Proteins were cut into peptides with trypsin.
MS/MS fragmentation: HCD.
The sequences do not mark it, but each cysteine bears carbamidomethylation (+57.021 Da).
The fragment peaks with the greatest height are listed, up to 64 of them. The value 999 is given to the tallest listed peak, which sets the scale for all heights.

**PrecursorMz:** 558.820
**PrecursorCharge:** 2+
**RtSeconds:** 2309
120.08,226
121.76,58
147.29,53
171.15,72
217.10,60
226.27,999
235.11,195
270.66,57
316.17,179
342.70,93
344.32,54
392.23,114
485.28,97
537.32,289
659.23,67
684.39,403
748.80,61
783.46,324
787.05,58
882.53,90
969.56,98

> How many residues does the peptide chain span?
Number of residues: 9.

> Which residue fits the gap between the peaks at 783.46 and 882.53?
The spacing comes out at 99.07. That corresponds to valine (V), residue mass 99.07.

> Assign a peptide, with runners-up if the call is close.
FSVVFHRPK
Certainty: 99%

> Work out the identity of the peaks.
537.32 [y4], 684.39 [y5], 342.70 [y5²⁺], 783.46 [y6], 392.23 [y6²⁺], 882.53 [y7], 969.56 [y8], 485.28 [y8²⁺], 235.11 [b2], 217.10 [b2-H2O], 316.17 [b3-H2O], 120.08 [immonium F]